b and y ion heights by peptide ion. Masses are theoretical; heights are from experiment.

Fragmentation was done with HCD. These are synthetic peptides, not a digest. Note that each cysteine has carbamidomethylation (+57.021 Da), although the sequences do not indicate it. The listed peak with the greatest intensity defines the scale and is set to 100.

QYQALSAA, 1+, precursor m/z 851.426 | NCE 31
    292.129=84 b2
    361.208=9 y4
    420.188=100 b3
    491.225=75 b4
    604.309=18 b5
    691.341=7 b6

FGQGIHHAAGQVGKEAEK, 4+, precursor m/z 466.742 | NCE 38
    147.113=80 y1
    205.097=36 b2
    276.155=20 y2
    331.179=23 y6^2
    333.156=4 b3
    347.193=43 y3
    380.714=5 y7^2
    389.193=4 b7^2
    408.883=5 y12^3
    460.230=4 b9^2
    473.254=5 y9^2
    476.235=44 y4
    488.741=4 b10^2
    508.772=4 y10^2
    511.271=3 y15^3
    544.291=6 y11^2
    604.330=30 y5
    612.820=19 y12^2
    640.320=5 b6
    661.352=100 y6
    681.350=5 y13^2
    760.420=41 y7
    766.402=11 y15^2
    945.500=18 y9
    1016.537=13 y10
    1087.574=16 y11
    1224.633=4 y12

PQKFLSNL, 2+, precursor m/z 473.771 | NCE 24
    132.102=32 y1
    226.119=67 b2
    246.145=39 y2
    307.687=3 b5^2
    333.177=32 y3
    351.203=9 b6^2
    354.214=28 b3
    408.224=49 b7^2
    425.245=4 y7^2
    446.261=9 y4
    501.282=18 b4
    593.329=9 y5
    614.366=45 b5
    701.398=41 b6
    721.424=100 y6
    815.441=24 b7
    849.483=64 y7

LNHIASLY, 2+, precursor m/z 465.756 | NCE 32
    182.081=100 y1
    295.165=14 y2
    318.677=2 b6^2
    365.193=57 b3
    409.214=5 y7^2
    478.277=22 b4
    549.314=15 b5
    636.346=29 b6
    749.430=6 b7

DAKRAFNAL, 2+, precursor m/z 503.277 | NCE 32
    132.102=100 y1
    187.071=41 b2
    203.139=45 y2
    345.190=22 b6^2
    402.212=48 b7^2
    410.245=29 y7^2
    437.730=83 b8^2
    445.764=55 y8^2
    471.267=32 b4
    542.305=24 b5
    689.373=64 b6
    691.389=38 y6
    803.416=87 b7
    819.484=41 y7
    874.453=55 b8

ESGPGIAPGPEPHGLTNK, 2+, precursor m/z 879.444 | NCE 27
    147.113=1 y1
    261.156=3 y2
    362.203=6 y3
    428.178=3 b5
    475.287=1 y4
    525.272=2 y10^2
    532.309=7 y5
    541.262=16 b6
    573.799=8 y11^2
    609.317=9 y12^2
    612.299=25 b7
    742.896=12 y15^2
    766.421=17 y7
    771.407=12 y16^2
    806.392=1 b17^2
    814.923=3 y17^2
    992.516=7 y9
    1049.537=9 y10
    1146.590=100 y11
    1217.627=41 y12
    1226.580=2 b13
    1330.711=2 y13
    1387.733=1 y14
    1396.686=2 b15

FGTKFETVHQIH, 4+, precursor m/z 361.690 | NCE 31
    156.077=100 y1
    205.097=3 b2
    267.643=29 y4^2
    269.161=18 y2
    317.177=3 y5^2
    367.701=9 y6^2
    380.205=20 y9^3
    397.219=10 y3
    413.888=4 y10^3
    432.222=6 y7^2
    432.895=10 y11^3
    434.240=4 b4
    505.756=26 y8^2
    534.278=24 y4
    569.804=6 y9^2
    633.347=4 y5
    734.394=9 y6
    863.437=4 y7

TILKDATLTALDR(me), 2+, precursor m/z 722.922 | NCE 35
    189.135=33 y1
    215.139=59 b2
    304.162=3 y2
    417.246=3 y3
    488.283=3 y4
    559.314=17 y10^2
    571.345=7 b5
    589.330=20 y5
    615.856=7 y11^2
    642.382=6 b6
    702.414=19 y6
    803.462=25 y7
    874.499=43 y8
    989.526=100 y9
    1117.621=37 y10
    1230.705=20 y11

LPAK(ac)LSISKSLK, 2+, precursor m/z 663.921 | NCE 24
    147.113=20 y1
    211.144=4 b2
    260.197=3 y2
    282.181=2 b3
    347.229=9 y3
    452.287=22 b4
    558.853=17 y10^2
    562.356=7 y5
    565.371=10 b5
    590.869=3 b11^2
    607.379=100 y11^2
    652.403=3 b6
    762.472=22 y7
    765.487=3 b7
    875.556=19 y8
    980.614=4 b9
    1045.662=8 y9
    1067.646=4 b10
    1116.699=13 y10
    1180.730=13 b11